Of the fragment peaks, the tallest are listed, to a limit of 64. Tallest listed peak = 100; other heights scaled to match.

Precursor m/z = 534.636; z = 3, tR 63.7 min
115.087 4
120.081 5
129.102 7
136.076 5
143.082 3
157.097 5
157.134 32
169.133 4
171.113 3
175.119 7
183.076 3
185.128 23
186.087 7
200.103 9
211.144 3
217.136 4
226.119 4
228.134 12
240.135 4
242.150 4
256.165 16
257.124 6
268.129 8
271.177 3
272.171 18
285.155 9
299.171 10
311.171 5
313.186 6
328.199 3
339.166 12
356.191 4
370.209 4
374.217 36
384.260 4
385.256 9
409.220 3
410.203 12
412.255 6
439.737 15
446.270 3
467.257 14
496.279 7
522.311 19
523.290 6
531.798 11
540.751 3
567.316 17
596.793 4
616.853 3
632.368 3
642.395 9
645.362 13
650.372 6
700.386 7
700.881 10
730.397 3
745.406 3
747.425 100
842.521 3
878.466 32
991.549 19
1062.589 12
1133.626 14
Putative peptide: LAQGVAALMPQHLPR
Estimated probability: 99%
Modifications: none; Elemental formula: C71H120N22O18S; Calculated mass: 1600.8872 Da; Bonds covered: 13 of 14; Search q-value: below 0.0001; Source protein: Quinone-dependent D-lactate dehydrogenase (dld, A1B668); Protein positions: 366-380; Organism: Paracoccus denitrificans; Measured neutral mass: 1600.886 Da; Residues whose order the peaks leave open: L1-A2
Fragment matches:
115.087  int. AA-CO
129.102  int. GV-CO
143.082  int. AA
157.097  int. GV
157.134  a2
171.113  int. VA
175.119  y1
185.128  b2
186.087  int. QG
200.103  int. AQ
211.144  int. LP
226.119  int. PQ
228.134  int. GVA
242.150  int. VAA
256.165  int. AAL
257.124  int. AQG
272.171  y2
285.155  int. QGV
299.171  int. GVAA
313.186  b3
356.191  int. AQGV
370.209  b4
374.217  y6^2+
385.256  y3
439.737  y7^2+
496.279  y8^2+
522.311  y4
523.290  b6-NH3
531.798  y9^2+
567.316  y10^2+
616.853  y11^2+
645.362  y12^2+
650.372  y5
700.881  y13-NH3^2+
730.397  y6-NH3
747.425  y6
878.466  y7
991.549  y8
1062.589  y9
1133.626  y10

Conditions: The origin of the sample is Paracoccus denitrificans SD1. Sample conditions: material: cells. The digestion used trypsin. Acquisition details: instrument Orbitrap Exploris 480, fragmentation HCD.